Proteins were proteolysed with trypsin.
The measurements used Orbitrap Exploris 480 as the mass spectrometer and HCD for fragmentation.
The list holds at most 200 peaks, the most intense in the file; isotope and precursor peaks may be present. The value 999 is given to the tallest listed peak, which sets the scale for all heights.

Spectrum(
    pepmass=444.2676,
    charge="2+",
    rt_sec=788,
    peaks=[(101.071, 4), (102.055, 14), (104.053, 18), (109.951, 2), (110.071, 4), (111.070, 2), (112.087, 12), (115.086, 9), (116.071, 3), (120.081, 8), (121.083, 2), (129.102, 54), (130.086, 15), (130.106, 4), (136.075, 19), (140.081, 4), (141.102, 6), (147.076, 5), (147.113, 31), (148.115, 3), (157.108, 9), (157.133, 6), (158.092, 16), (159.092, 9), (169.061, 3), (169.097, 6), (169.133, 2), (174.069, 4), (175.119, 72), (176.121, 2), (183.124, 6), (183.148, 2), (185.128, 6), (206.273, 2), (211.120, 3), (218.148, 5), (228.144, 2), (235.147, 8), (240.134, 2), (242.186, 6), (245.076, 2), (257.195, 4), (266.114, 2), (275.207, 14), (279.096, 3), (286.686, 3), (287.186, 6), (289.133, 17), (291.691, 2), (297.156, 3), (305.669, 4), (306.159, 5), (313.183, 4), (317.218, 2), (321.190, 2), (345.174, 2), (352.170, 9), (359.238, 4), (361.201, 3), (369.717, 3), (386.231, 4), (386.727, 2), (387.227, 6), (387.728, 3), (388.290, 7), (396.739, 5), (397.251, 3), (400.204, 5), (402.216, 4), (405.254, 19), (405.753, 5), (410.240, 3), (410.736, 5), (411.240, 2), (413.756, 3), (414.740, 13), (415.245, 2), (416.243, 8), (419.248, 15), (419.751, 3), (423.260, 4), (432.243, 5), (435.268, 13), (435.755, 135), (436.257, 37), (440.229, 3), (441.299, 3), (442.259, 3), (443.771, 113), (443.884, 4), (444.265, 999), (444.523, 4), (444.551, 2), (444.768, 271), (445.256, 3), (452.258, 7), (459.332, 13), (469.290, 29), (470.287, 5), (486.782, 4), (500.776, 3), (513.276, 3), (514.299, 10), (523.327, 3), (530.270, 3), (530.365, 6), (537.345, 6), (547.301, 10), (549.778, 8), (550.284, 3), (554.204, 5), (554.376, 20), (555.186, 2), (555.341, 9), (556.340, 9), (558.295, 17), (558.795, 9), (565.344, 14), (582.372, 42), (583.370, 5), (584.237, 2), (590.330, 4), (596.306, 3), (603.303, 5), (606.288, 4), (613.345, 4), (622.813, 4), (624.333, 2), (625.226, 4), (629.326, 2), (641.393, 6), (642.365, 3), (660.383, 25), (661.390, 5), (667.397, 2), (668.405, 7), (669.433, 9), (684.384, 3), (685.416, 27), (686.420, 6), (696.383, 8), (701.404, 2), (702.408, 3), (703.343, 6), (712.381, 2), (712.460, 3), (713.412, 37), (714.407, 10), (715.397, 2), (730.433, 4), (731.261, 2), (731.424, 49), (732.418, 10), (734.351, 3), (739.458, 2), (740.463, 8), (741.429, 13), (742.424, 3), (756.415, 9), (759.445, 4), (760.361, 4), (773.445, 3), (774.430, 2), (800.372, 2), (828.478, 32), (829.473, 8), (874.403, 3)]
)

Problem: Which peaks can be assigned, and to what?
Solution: 101.071 immonium Q, 104.053 immonium M, 112.087 immonium R-NH3, 157.108 y1-H2O, 157.133 internal AL-CO, 158.092 y1-NH3, 175.119 y1, 176.121 y1 M+1, 185.128 internal AL, 211.120 b2-NH3, 228.144 b2, 235.147 b4²⁺, 289.133 y2-NH3, 291.691 b5²⁺, 306.159 y2, 402.216 y3-NH3, 419.248 y3, 435.755 prec-NH3²⁺, 436.257 prec-NH3²⁺ M+1, 444.265 prec²⁺, 444.768 prec²⁺ M+1, 452.258 b4-NH3, 469.290 b4, 530.270 y4-NH3, 547.301 y4, 554.376 a5, 565.344 b5-NH3, 582.372 b5, 583.370 b5 M+1, 660.383 y5, 661.390 y5 M+1, 685.416 a6, 686.420 a6 M+1, 696.383 b6-NH3, 713.412 b6, 731.424 y6

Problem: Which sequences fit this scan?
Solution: RALQIMR
Posterior probability: 0.99
Looks chimeric with: KLERNPVYDEAALKK, 4+, precursor 444.25. Ions: 147.113 y1, 242.186 b2, 275.207 y2, 388.290 y3, 459.332 y4, 530.365 y5, 774.430 y7